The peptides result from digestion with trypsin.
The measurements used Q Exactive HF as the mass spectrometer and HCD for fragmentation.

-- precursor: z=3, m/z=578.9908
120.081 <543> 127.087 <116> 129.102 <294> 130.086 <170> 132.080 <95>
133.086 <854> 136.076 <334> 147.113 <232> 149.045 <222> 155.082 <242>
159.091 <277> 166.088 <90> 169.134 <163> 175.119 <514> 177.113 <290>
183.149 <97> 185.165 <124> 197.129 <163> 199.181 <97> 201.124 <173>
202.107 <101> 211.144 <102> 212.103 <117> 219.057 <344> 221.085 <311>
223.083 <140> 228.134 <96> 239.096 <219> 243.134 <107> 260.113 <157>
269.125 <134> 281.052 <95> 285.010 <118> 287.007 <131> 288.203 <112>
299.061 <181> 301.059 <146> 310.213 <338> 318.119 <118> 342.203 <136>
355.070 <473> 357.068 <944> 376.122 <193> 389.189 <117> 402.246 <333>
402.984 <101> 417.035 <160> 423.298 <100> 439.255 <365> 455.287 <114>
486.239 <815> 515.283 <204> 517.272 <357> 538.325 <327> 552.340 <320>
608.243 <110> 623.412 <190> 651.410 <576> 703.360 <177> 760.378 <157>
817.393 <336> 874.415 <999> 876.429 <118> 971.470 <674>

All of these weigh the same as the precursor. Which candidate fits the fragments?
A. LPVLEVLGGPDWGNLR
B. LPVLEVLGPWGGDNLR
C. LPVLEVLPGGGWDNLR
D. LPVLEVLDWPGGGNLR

Best fit: C

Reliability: very high
Fragment matches:
mz,ion
874.415,y8
486.239,y9^2+
971.470,y9
651.410,b6
175.119,y1
439.255,internal-PVLE
517.272,y4
310.213,b3
817.393,y7
402.246,y3
538.325,internal-PVLEV
552.340,b5
159.091,Imm-W
623.412,a6
703.360,y5
760.378,y6
342.203,internal-VLE
269.125,internal-PGGG
212.103,internal-PGG
455.287,internal-LEVL
288.203,y2
211.144,b2
423.298,b4
183.149,a2